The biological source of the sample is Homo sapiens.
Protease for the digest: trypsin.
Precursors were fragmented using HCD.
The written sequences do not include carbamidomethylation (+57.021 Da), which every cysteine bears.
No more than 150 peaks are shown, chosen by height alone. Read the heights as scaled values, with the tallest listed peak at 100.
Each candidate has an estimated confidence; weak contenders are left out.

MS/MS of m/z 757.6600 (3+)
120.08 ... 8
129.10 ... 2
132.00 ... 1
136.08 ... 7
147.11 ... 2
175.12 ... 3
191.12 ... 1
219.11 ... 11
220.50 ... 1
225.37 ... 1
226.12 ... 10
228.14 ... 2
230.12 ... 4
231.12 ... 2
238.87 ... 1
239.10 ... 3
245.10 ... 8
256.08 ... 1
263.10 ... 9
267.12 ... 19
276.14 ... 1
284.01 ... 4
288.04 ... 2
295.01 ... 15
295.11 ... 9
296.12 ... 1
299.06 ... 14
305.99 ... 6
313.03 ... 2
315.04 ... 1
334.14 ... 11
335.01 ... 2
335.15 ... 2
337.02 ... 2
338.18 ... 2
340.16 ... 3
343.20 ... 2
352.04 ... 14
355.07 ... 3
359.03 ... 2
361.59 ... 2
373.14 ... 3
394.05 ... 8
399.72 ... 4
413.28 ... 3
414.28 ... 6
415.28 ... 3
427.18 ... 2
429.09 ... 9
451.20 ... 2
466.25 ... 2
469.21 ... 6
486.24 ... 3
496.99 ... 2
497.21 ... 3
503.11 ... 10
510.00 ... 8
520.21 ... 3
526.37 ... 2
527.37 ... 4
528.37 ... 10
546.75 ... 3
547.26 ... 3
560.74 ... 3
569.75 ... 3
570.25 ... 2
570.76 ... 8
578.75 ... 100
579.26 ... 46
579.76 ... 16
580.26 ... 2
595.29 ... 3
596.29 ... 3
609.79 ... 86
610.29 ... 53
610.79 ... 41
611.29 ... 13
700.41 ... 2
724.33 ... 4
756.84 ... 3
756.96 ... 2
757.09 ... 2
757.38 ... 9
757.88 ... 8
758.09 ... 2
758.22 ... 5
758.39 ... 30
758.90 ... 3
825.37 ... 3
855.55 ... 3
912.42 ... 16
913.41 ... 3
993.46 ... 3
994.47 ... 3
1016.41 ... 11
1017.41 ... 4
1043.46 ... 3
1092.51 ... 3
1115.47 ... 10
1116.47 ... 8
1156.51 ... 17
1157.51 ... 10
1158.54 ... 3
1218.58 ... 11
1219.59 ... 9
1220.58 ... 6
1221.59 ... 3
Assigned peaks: imm. F = 120.08, imm. Y = 136.08, y1 = 175.12, b2-H2O = 245.10, b2 = 263.10, b3 = 334.14, b3 M+1 = 335.15, y2 = 338.18, internal QED = 373.14, y3 = 466.25, a4 = 469.21, b4 = 497.21, internal FQED = 520.21, y9-CH4SO++ = 546.75, y9-CH4SO++ M+1 = 547.26, y9-H2O++ = 569.75, y9-H2O++ M+1 = 570.25, y9++ = 578.75, y9++ M+1 = 579.26, y9++ M+2 = 579.76, y9++ M+3 = 580.26, y4 = 595.29, y5 = 724.33, y6 = 825.37, y7 = 912.42, y7 M+1 = 913.41, b8 = 1016.41, b8 M+1 = 1017.41, y9-CH4SO = 1092.51, b9 = 1115.47, b9 M+1 = 1116.47, y9 = 1156.51, y9 M+1 = 1157.51
Proposed peptide: FDAYFQEDVPM(+15.99)STEEQYR 0.99
Mods: oxidation on M11 | Formula: C100H139N23O36S | Calculated mass: 2269.9474 Da | Error: +4.7 ppm | Share of listed intensity explained: 38% | Bond coverage: 12 of 17 | Taxon: Homo sapiens | Measured neutral mass: 2269.958 Da